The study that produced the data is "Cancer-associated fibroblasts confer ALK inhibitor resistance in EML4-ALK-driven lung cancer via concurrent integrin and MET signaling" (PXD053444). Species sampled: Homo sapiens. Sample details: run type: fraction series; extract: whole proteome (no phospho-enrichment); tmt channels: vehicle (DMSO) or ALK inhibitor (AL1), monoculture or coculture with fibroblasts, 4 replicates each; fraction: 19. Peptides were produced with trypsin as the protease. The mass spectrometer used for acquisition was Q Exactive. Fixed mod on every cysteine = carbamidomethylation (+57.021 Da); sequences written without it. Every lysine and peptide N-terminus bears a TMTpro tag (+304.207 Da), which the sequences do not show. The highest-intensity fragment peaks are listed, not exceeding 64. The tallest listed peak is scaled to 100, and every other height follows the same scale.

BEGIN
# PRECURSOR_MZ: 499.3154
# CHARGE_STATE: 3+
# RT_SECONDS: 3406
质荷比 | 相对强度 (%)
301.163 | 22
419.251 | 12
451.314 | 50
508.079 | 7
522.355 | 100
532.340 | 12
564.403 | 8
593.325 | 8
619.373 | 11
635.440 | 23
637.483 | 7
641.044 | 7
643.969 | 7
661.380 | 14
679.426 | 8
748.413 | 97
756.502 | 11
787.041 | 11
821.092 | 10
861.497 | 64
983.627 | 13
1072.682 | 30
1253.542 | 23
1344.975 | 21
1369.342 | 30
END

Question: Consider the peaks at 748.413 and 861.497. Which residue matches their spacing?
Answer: Peak-to-peak difference 113.084; matches leucine or isoleucine (L/I), residue mass 113.084.

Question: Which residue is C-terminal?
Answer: Lysine (K)

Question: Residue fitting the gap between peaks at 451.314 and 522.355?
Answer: Between the peaks lies a gap of 71.041, matching alanine (A), for which the residue mass is 71.037.

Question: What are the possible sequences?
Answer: NISEIIAK
Reliability: secure

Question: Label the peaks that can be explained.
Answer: 419.251 [b1]; 451.314 [y1]; 522.355 [y2]; 532.340 [b2]; 619.373 [b3]; 635.440 [y3]; 748.413 [b4]; 861.497 [b5]

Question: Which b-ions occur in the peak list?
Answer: b1, b2, b3, b4 and b5.